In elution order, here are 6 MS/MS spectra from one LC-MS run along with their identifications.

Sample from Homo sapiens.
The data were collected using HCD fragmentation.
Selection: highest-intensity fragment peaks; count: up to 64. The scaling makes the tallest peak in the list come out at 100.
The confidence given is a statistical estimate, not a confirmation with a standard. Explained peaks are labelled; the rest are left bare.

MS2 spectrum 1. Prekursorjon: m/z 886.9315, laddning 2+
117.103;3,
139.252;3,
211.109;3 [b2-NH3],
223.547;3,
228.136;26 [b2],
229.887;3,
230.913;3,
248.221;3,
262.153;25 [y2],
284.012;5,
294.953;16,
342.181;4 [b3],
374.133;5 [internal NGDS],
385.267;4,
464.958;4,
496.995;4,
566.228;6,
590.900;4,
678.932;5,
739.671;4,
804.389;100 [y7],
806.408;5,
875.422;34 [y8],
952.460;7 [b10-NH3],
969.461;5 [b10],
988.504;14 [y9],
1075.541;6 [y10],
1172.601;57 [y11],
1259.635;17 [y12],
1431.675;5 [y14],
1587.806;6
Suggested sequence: VQNGDSPSLAPQTTDSR
Certainty: 0.99
Runners-up: none
Molecular formula: C71H117N23O30
Precursor mass error: +8.3 ppm
Observed mass: 1771.848 Da

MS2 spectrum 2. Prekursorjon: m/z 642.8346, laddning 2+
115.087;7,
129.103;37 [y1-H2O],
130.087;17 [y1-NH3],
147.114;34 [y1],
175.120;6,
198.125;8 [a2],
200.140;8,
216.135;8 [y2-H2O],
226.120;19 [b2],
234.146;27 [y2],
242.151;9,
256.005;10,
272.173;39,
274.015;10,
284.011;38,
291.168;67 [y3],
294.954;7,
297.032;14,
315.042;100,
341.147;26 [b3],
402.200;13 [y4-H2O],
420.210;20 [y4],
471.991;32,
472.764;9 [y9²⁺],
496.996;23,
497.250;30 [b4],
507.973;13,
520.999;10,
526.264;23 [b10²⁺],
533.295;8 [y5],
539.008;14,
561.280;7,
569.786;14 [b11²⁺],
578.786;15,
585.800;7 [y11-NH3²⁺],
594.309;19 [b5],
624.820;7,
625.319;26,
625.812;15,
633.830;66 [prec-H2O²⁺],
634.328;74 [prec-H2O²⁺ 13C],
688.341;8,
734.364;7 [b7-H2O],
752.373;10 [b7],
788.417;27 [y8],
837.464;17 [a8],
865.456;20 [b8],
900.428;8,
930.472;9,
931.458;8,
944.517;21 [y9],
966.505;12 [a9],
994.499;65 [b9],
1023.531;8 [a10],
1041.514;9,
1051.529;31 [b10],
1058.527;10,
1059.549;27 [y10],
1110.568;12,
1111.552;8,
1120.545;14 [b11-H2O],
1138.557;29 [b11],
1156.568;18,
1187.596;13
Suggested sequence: PQDRPGTLEGSK
Certainty: 0.99
Runners-up: none
Molecular formula: C53H89N17O20
Precursor mass error: +6.0 ppm
Observed mass: 1283.655 Da

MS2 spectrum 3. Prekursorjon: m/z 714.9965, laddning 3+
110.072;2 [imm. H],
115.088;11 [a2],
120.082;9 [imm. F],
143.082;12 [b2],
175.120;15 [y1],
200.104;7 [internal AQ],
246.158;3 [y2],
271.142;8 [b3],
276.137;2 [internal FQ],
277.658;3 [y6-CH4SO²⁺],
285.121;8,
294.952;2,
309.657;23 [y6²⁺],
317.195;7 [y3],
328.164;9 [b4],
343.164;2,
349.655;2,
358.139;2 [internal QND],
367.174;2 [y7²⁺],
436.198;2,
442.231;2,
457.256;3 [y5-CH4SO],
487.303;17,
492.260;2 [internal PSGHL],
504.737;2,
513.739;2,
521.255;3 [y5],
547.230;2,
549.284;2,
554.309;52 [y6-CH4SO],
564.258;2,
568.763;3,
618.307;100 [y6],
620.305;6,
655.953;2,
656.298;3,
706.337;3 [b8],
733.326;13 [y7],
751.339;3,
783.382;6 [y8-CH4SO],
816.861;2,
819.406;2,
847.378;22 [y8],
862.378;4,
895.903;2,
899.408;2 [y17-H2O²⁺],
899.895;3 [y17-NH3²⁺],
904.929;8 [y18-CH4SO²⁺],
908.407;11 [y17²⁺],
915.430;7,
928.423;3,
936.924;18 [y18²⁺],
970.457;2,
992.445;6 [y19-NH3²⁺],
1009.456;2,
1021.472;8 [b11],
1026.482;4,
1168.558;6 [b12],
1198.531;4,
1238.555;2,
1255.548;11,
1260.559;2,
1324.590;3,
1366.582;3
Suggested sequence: AAQGPSGHLSDFQNDPGM[Oxidation]AAR
Certainty: 0.99
Runners-up: none
Molecular formula: C88H135N29O32S
Precursor mass error: +6.0 ppm
Observed mass: 2141.968 Da

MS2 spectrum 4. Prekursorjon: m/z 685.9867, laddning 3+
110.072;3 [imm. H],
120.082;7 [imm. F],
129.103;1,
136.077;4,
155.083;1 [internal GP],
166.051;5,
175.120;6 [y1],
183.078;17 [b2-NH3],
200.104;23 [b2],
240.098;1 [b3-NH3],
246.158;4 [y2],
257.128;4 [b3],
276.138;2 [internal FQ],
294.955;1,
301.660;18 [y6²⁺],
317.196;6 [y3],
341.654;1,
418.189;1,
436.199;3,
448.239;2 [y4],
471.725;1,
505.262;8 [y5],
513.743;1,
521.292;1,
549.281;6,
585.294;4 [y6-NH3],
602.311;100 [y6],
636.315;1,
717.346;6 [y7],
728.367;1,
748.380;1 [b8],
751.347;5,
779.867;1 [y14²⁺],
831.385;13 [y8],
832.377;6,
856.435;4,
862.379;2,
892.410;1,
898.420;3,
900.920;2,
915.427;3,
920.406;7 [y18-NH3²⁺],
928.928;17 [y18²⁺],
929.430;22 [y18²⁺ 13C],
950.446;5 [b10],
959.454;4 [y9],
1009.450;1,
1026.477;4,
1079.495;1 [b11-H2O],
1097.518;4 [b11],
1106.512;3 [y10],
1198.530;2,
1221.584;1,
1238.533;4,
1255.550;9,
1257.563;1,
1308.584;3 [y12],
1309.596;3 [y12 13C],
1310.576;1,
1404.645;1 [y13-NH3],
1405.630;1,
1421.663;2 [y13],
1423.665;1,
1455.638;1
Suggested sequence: AQGPSGHLSDFQNDPGMAAR
Certainty: 0.99
Runners-up: none
Molecular formula: C85H130N28O30S
Precursor mass error: +7.5 ppm
Observed mass: 2054.938 Da

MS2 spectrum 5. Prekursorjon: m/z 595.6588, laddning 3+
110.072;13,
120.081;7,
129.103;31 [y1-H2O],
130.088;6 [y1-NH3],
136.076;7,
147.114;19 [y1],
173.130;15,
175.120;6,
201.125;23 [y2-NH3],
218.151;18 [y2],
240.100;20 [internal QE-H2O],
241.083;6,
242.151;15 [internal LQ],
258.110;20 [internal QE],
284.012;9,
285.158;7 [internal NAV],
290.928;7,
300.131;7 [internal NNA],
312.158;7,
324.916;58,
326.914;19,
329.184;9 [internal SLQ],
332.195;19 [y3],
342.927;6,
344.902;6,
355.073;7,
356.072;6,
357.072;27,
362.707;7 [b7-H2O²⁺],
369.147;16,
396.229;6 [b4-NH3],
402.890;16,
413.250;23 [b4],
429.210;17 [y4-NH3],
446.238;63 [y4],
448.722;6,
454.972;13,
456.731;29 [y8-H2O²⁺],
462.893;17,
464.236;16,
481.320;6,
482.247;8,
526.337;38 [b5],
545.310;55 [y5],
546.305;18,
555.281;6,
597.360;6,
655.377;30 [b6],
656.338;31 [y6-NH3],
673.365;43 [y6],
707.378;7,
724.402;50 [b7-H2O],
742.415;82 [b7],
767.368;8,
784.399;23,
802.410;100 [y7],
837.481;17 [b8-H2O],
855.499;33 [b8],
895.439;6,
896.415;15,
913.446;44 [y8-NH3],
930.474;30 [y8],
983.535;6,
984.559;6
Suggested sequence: KNAVIESLQEQVNNAK
Certainty: 0.99
Runners-up: none
Molecular formula: C75H129N23O27
Precursor mass error: +6.6 ppm
Observed mass: 1783.955 Da

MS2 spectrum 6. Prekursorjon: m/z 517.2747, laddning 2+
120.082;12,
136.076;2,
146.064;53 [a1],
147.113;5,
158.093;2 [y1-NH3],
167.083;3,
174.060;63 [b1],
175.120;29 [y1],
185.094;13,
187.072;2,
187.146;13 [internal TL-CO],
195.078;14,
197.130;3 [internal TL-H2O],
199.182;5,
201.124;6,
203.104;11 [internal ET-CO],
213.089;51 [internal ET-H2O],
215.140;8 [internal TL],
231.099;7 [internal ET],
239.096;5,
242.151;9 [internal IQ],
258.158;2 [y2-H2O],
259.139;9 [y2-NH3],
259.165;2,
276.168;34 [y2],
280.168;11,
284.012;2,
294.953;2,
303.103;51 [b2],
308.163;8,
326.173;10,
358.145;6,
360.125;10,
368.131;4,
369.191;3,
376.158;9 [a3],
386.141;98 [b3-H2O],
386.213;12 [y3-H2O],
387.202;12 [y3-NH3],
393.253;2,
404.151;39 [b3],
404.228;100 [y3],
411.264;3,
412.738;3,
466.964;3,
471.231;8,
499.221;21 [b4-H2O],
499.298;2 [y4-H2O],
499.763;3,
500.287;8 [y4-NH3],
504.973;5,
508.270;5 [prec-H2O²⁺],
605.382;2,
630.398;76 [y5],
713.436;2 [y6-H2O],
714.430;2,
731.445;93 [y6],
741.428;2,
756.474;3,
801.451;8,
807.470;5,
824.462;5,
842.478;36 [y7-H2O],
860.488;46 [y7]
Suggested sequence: [Acetyl]-METLIQTR
Certainty: 0.99
Runners-up: none
Molecular formula: C43H76N12O15S
Precursor mass error: +7.2 ppm
Observed mass: 1032.535 Da